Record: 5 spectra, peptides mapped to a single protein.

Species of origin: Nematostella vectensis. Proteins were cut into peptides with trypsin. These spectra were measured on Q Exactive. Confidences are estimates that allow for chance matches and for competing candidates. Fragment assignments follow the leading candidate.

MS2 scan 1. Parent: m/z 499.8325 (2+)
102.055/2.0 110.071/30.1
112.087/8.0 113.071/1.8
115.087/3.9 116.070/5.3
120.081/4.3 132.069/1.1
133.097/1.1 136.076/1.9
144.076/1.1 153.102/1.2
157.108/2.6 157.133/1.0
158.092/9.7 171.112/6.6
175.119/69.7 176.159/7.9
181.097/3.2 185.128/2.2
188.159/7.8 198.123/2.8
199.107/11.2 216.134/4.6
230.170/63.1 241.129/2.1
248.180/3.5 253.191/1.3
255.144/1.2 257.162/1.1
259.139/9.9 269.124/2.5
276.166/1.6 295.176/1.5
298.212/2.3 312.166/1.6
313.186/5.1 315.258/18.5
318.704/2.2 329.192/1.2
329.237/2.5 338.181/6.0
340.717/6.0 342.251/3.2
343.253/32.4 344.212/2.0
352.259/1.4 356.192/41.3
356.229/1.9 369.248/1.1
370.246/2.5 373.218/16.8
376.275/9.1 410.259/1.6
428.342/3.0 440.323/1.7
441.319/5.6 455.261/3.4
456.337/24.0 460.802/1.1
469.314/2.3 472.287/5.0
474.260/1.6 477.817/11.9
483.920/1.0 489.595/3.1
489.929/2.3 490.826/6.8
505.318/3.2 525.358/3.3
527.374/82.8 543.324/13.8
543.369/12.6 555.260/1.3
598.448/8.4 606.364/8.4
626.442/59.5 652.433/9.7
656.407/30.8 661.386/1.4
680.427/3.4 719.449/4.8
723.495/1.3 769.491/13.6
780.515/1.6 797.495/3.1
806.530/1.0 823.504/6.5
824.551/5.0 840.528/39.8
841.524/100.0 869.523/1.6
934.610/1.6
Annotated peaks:
175.119  y1
276.166  y2
373.218  y3
472.287  y4
543.324  y5
656.407  y6
343.253  b1
456.337  b2
527.374  b3
626.442  b4
723.495  b5
157.108  y1-H2O
158.092  y1-NH3
259.139  y2-NH3
356.192  y3-NH3
455.261  y4-NH3
806.530  b6-H2O
315.258  a1
428.342  a2
598.448  a4
490.826  prec-H2O^2
157.133  int. LA-CO
171.112  int. AV
181.097  int. PT-H2O
185.128  int. LA
199.107  int. PT
112.087  imm(R-NH3)
230.170  cleaved tag
Match: (tmt)-LLAVPTR
Probability: 99%
Not ruled out: nothing close

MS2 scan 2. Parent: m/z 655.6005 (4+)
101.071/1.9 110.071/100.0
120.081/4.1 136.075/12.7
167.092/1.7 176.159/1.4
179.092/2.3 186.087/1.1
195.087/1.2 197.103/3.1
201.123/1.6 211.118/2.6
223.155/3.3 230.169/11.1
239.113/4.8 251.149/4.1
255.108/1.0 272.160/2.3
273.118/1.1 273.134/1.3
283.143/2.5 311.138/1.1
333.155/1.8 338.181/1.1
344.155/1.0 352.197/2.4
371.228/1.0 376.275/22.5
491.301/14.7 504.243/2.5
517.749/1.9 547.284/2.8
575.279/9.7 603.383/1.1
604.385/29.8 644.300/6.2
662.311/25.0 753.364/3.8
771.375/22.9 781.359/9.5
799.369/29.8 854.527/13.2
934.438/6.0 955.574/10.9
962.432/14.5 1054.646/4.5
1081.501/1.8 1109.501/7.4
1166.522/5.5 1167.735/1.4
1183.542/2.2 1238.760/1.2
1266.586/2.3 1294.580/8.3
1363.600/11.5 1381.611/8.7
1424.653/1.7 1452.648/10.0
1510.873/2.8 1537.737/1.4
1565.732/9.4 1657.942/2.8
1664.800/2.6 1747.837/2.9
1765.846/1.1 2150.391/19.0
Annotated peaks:
376.275  y1
491.301  y2
604.385  y3
854.527  y5
955.574  y6
1054.646  y7
1167.735  y8
1238.760  y9
1510.873  y12
1657.942  y13
504.243  b3
575.279  b4
662.311  b5
799.369  b6
962.432  b7
1109.501  b8
1166.522  b9
1294.580  b10
1381.611  b11
1452.648  b12
1565.732  b13
1664.800  b14
1765.846  b15
644.300  b5-H2O
781.359  b6-H2O
1363.600  b11-H2O
1747.837  b15-H2O
547.284  a4
771.375  a6
934.438  a7
1081.501  a8
1266.586  a10
1424.653  a12
1537.737  a13
186.087  int. GQ
201.123  int. VT
211.118  int. TH-CO
223.155  int. HL-CO
239.113  int. TH
251.149  int. HL
255.108  int. GQS-H2O
272.160  int. SAL
273.118  int. GQS
283.143  int. YF-CO
311.138  int. YF
333.155  int. FGQ
338.181  int. VTH
344.155  int. GQSA
352.197  int. THL
371.228  int. SALV
101.071  imm(Q)
110.071  imm(H)
120.081  imm(F)
136.075  imm(Y)
230.169  cleaved tag
Match: (tmt)-GC(cam)GASHYFGQSALVTHLLDK(tmt)
Probability: 99%
Not ruled out: nothing close

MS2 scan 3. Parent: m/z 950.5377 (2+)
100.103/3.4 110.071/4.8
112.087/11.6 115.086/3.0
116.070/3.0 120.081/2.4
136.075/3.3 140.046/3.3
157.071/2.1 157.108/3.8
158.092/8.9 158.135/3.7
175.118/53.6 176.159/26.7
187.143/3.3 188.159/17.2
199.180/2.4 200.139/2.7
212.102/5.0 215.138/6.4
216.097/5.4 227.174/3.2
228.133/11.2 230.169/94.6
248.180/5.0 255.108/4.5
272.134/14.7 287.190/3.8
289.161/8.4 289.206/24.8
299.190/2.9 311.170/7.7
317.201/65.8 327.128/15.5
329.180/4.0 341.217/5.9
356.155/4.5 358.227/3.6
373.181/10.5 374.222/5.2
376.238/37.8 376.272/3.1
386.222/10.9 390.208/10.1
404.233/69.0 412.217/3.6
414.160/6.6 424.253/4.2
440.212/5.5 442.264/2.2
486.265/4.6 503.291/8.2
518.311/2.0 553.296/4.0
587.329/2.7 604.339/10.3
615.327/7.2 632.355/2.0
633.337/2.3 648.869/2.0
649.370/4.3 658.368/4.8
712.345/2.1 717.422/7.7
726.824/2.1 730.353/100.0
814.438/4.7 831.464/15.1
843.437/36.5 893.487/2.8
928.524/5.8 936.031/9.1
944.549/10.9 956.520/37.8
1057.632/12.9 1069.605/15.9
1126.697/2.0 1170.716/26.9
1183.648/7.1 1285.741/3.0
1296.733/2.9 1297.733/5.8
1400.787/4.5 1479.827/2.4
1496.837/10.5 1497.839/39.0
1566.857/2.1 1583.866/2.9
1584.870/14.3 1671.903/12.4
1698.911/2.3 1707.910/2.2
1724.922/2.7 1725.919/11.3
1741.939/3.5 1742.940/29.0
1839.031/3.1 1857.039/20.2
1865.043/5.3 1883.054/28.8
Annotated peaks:
175.118  y1
289.161  y2
390.208  y3
503.291  y4
604.339  y5
717.422  y6
831.464  y7
944.549  y8
1057.632  y9
1170.716  y10
1285.741  y11
1496.837  y13
1583.866  y14
317.201  b1
404.233  b2
615.327  b4
730.353  b5
843.437  b6
956.520  b7
1069.605  b8
1183.648  b9
1296.733  b10
157.108  y1-H2O
158.092  y1-NH3
272.134  y2-NH3
373.181  y3-NH3
486.265  y4-NH3
814.438  y7-NH3
386.222  b2-H2O
712.345  b5-H2O
289.206  a1
376.238  a2
587.329  a4
928.524  a7
187.143  int. LT-CO
199.180  int. IL-CO
200.139  int. IN-CO
212.102  int. PN
215.138  int. LT
216.097  int. TN
227.174  int. IL
228.133  int. IN
311.170  int. NLT-H2O
327.128  int. PND
329.180  int. NLT
341.217  int. LIN
414.160  int. SPND
440.212  int. PNDI
442.264  int. INLT
553.296  int. PNDIL
112.087  imm(R-NH3)
230.169  cleaved tag
Match: (tmt)-SSPNDILINLTLTNR
Probability: 99%
Not ruled out: nothing close

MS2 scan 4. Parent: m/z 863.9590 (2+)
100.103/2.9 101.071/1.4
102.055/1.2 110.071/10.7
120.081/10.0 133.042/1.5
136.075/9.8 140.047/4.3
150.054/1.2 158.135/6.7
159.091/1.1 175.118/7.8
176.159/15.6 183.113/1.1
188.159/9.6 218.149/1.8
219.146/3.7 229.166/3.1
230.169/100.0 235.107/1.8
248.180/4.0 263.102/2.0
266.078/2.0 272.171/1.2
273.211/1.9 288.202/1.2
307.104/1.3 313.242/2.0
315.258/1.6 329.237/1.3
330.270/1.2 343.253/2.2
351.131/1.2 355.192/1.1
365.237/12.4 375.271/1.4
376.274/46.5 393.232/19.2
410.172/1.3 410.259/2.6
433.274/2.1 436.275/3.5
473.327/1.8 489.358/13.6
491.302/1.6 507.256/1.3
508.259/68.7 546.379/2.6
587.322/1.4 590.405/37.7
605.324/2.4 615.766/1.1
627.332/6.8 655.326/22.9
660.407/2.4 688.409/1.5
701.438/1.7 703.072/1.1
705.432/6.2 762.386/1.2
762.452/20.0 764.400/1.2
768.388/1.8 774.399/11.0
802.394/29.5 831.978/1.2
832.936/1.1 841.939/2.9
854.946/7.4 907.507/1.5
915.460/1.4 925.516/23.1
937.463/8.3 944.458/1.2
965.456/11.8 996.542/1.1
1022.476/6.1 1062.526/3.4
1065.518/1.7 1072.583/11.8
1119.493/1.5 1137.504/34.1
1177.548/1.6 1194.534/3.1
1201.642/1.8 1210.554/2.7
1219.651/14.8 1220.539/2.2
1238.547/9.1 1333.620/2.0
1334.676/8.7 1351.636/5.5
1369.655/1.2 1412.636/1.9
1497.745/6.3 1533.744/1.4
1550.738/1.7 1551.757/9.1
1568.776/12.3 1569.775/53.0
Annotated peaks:
376.274  y1
489.358  y2
590.405  y3
705.432  y4
762.452  y5
925.516  y6
1072.583  y7
1219.651  y8
1334.676  y9
393.232  b1
508.259  b2
655.326  b3
802.394  b4
965.456  b5
1022.476  b6
1137.504  b7
1238.547  b8
1351.636  b9
688.409  y4-NH3
907.507  y6-H2O
1201.642  y8-H2O
1119.493  b7-H2O
1220.539  b8-H2O
1333.620  b9-H2O
365.237  a1
627.332  a3
774.399  a4
937.463  a5
1210.554  a8
854.946  prec-H2O^2
235.107  int. DF-CO
263.102  int. DF
410.172  int. DFF
120.081  imm(F)
136.075  imm(Y)
230.169  cleaved tag
Match: (tmt)-YDFFYGDTLK(tmt)
Probability: 99%
Not ruled out: nothing close

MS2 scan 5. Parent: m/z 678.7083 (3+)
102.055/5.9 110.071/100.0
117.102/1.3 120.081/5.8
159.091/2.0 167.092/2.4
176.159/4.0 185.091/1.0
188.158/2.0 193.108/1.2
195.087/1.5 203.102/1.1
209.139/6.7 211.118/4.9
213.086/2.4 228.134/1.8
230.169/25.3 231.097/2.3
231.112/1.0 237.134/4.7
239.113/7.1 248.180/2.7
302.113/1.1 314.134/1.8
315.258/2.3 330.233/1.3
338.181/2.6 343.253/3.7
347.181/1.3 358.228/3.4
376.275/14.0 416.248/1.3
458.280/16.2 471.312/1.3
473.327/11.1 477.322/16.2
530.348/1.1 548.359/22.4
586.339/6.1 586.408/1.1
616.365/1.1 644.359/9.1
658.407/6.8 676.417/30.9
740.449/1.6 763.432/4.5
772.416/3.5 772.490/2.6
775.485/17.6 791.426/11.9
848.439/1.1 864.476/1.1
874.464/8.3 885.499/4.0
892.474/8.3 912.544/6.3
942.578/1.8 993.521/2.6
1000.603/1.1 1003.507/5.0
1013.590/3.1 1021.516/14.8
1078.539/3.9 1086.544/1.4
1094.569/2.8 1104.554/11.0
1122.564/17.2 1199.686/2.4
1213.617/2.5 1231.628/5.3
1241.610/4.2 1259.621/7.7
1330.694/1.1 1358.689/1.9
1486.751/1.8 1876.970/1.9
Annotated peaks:
376.275  y1
477.322  y2
548.359  y3
676.417  y4
775.485  y5
912.544  y6
1013.590  y7
343.253  b1
458.280  b2
644.359  b3
791.426  b4
892.474  b5
1021.516  b6
1122.564  b7
1259.621  b8
1358.689  b9
1486.751  b10
530.348  y3-H2O
658.407  y4-H2O
874.464  b5-H2O
1003.507  b6-H2O
1104.554  b7-H2O
1241.610  b8-H2O
315.258  a1
616.365  a3
763.432  a4
864.476  a5
993.521  a6
1094.569  a7
1231.628  a8
1330.694  a9
203.102  int. TE-CO
209.139  int. HV-CO
211.118  int. TH-CO
213.086  int. TE-H2O
228.134  int. VQ
231.097  int. TE
237.134  int. HV
239.113  int. TH
302.113  int. DW
338.181  int. THV
102.055  imm(E)
110.071  imm(H)
120.081  imm(F)
159.091  imm(W)
230.169  cleaved tag
Match: (tmt)-LDWFTETHVQATK(tmt)
Probability: 99%
Not ruled out: nothing close

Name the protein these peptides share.
Mannosylglycerate hydrolase MGH1-like glycoside hydrolase domain-containing protein (NEMVEDRAFT_v1g208515, A7S8Q7).

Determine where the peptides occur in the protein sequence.
SSPNDILINLTLTNR (193-207), LDWFTETHVQATK (705-717), LLAVPTR (733-739), YDFFYGDTLK (817-826), GCGASHYFGQSALVTHLLDK (894-913).

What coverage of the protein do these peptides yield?
The peptides include 65 of the 918 residues of the protein (7%).